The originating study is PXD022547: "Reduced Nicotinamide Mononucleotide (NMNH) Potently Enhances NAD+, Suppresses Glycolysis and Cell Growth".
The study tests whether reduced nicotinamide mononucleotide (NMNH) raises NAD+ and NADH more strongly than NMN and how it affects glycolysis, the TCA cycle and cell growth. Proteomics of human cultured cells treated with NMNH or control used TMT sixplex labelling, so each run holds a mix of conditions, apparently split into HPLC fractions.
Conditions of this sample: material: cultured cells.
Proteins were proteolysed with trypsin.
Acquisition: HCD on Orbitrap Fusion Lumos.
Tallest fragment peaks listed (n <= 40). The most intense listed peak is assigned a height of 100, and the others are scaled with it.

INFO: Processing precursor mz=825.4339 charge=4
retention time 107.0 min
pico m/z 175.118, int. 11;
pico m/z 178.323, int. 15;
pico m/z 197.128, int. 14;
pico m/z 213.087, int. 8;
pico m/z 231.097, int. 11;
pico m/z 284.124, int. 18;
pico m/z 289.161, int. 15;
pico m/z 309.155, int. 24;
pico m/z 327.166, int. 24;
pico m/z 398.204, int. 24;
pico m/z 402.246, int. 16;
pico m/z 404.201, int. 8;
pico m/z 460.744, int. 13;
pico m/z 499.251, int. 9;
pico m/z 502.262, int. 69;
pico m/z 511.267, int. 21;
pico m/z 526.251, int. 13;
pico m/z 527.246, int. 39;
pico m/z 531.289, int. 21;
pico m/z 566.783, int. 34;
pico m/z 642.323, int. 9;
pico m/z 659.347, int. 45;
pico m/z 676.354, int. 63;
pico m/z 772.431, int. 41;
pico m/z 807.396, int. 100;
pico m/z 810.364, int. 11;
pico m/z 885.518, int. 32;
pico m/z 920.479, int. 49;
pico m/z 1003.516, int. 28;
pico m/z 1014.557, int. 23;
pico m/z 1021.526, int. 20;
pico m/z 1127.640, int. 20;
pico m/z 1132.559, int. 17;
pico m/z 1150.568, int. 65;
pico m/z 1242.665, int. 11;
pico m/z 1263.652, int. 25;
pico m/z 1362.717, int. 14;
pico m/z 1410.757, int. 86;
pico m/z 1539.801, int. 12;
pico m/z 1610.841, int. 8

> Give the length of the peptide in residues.
Residues: 27.

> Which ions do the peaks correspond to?
- y_1, 175.118
- y_2, 289.161
- y_3, 402.246
- y_4, 531.289
- y_5, 659.347
- y_6, 772.431
- y_7, 885.518
- y_8, 1014.557
- y_9, 1127.640
- y_10, 1242.665
- y_12, 1410.757
- y_13, 1539.801
- y_14, 1610.841
- b_4, 676.354
- b_5, 807.396
- b_6, 920.479
- b_7, 1021.526
- b_8, 1150.568
- b_9, 1263.652
- b_10, 1362.717
- y_5-NH3, 642.323
- b_7-H2O, 1003.516
- b_8-H2O, 1132.559
- int VP, 197.128
- int TE-H2O, 213.087
- int TE, 231.097
- int PAD, 284.124
- int PTQ-H2O, 309.155
- int PTQ, 327.166
- int PTQA, 398.204
- int PADLE, 526.251
- int PTQAE, 527.246

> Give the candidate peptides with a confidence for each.
[TMT6plex]-VMSEMLTELVPTQAEPADLELLQELNR
Estimated probability: 0.99

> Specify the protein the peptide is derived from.
Target of Myb1 membrane trafficking protein (TOM1, O60784), residues 233 to 259.